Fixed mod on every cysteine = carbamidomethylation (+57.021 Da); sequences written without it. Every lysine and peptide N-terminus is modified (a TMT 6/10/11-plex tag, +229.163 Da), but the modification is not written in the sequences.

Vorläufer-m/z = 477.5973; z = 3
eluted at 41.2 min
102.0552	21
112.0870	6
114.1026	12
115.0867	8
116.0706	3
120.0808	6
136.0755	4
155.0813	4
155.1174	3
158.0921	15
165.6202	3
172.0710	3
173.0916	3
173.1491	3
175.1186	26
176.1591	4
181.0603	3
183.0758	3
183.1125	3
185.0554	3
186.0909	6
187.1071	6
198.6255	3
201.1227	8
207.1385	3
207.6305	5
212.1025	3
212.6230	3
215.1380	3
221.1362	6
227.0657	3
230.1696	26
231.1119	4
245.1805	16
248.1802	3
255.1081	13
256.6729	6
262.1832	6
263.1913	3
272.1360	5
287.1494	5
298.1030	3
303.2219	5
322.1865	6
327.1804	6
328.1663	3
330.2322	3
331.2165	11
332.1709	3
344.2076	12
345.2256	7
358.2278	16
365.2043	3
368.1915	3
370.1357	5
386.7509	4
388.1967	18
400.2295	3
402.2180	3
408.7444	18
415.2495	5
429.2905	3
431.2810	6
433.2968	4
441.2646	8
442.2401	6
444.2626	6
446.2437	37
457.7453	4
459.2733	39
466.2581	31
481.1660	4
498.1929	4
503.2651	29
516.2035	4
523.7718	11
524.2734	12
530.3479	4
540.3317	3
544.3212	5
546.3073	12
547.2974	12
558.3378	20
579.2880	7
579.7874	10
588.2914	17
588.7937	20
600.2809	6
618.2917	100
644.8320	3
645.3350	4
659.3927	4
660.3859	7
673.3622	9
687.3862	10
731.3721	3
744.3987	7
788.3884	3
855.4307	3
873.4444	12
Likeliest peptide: QTVEADVNGLR
Conf.: 0.99
Formula: C57[13C]4H104N17[15N]O21 | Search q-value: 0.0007 | From protein: Keratin, type I cytoskeletal 16 (KRT16, P08779) | Taxon: Homo sapiens
Identified fragments:
y1 175.12
y3 345.23
y6 673.36
y7 744.40
b1 358.23
b2 459.27
b3 558.34
b4 687.39
b6 873.44
y1-NH3 158.09
y4-NH3 442.24
b2-H2O 441.26
b3-H2O 540.33
a1 330.23
a2 431.28
a3 530.35
a4 659.39
imm. E 102.06
imm. R-NH3 112.09
intact tag 230.17

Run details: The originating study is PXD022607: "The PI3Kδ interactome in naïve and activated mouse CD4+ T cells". The analysed material came from Mus musculus. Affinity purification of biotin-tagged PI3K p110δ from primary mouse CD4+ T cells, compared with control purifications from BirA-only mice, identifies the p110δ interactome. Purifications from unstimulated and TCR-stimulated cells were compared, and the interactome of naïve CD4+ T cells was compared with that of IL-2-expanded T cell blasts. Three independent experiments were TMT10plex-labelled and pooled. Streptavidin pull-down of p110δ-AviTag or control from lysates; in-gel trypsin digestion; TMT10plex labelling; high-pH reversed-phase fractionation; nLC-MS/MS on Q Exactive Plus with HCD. Enzyme: trypsin. Measured on Q Exactive Plus (HCD).